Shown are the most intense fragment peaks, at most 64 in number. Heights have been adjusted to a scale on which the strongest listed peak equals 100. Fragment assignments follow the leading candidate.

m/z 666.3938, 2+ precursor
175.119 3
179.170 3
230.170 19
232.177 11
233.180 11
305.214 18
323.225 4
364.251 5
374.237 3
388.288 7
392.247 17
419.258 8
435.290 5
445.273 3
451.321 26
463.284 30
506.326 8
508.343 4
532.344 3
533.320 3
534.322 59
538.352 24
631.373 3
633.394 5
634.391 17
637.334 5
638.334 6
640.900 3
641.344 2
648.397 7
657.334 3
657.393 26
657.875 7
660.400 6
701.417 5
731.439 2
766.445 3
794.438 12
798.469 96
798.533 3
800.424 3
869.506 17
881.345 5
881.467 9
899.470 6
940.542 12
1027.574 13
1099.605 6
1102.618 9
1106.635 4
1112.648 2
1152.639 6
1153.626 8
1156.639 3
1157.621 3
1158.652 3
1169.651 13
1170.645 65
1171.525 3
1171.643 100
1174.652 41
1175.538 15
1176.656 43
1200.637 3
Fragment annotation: tag ion at 305.214 | a(1) at 364.251 | b(1) at 392.247 | a(2) at 435.290 | b(2)-H2O at 445.273 | y(1) at 451.321 | b(2) at 463.284 | a(3) at 506.326 | b(3) at 534.322 | y(2) at 538.352 | b(4) at 631.373 | precursor-H2O^2 at 657.393 | y(3) at 701.417 | a(5) at 766.445 | b(5) at 794.438 | y(4) at 798.469 | y(5) at 869.506 | b(6) at 881.467 | y(6) at 940.542
Likeliest peptide: [+304.2071]-SAAPYSK[+304.2071]
How sure: 99%
Formula: C48[13C]14H100N10[15N]4O17; Mass error: -0.9 ppm; Share of listed intensity explained: 43%; Cleavages seen: 6 of 6; Neutral mass: 1330.773 Da

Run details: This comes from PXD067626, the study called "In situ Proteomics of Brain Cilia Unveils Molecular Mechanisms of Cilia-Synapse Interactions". The sample is from Mus musculus. The peptides result from digestion with trypsin. Fragmentation used: HCD.